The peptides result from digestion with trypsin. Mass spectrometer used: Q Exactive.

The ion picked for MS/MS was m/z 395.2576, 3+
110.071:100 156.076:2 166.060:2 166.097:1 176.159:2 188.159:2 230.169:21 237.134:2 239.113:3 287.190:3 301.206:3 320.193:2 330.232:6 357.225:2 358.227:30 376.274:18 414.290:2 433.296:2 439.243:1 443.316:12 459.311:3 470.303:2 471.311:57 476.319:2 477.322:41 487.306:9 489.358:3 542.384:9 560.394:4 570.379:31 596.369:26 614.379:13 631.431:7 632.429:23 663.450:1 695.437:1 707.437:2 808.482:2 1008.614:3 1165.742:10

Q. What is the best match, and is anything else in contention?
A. (tmt)-GALVHTK(tmt)
Confidence in the match: 99%

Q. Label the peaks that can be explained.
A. 110.071 -> imm(H), 230.169 -> cleaved tag, 237.134 -> VH internal, 239.113 -> HT internal, 287.190 -> b1, 330.232 -> a2, 357.225 -> y4++, 358.227 -> b2, 376.274 -> y1, 443.316 -> a3, 459.311 -> y2-H2O, 471.311 -> b3, 477.322 -> y2, 542.384 -> a4, 570.379 -> b4, 596.369 -> y3-H2O, 614.379 -> y3, 695.437 -> y4-H2O, 707.437 -> b5, 808.482 -> b6

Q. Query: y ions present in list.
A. y1, y2, y3 and y4.

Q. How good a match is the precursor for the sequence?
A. The m/z should be 395.2570 in theory, so the error is +1.6 ppm.

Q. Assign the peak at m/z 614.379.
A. The m/z 614.379 peak is y3, meaning the last 3 residues (HTK), charge 1+.

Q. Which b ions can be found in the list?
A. b1, b2, b3, b4, b5 and b6.